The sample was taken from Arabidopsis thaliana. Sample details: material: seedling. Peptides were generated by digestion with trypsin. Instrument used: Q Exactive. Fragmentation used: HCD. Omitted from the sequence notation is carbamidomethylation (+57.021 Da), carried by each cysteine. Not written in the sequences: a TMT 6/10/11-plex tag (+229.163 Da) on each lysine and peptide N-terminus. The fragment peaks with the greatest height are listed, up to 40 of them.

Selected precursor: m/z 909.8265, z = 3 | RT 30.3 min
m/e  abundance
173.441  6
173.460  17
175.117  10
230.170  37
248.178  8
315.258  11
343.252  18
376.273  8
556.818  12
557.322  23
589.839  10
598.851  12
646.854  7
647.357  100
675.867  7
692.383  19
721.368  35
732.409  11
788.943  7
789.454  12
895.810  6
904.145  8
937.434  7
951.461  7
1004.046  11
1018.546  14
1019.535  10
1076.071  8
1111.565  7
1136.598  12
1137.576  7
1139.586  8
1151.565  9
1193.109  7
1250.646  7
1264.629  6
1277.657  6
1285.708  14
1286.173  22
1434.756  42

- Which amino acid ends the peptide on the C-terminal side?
  Arginine [R].

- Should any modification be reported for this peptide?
  Yes. On the peptide: deamidation on N7.

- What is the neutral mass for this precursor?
  A neutral mass of 2726.458 Da follows from (m/z − 1.00728) × 3.

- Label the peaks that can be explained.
  y1 (175.117); y7 (721.368); y9 (937.434); y11 (1151.565); y12 (1264.629); y14 (1434.756); y17 2+ (1018.546); y19 2+ (1111.565); y20 2+ (1193.109); b1 (343.252); b4 (692.383); b6 2+ (589.839); b7 2+ (647.357); b8 2+ (675.867); b9 2+ (732.409); b10 2+ (788.943); b14 2+ (1004.046); b16 2+ (1076.071); a1 (315.258); parent-NH3 3+ (904.145); intact tag (230.170)

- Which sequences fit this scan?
  * IYADKEN(deam)GIITLTDSGIGMTR	99%

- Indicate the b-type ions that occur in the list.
  b1, b4, b6, b7, b8, b9, b10, b14 and b16.

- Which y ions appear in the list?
  y1, y7, y9, y11, y12, y14, y17, y19 and y20.

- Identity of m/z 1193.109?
  m/z 1193.109 = y20 2+; the last 20 residues (YADKENGIITLTDSGIGMTR), charge 2+.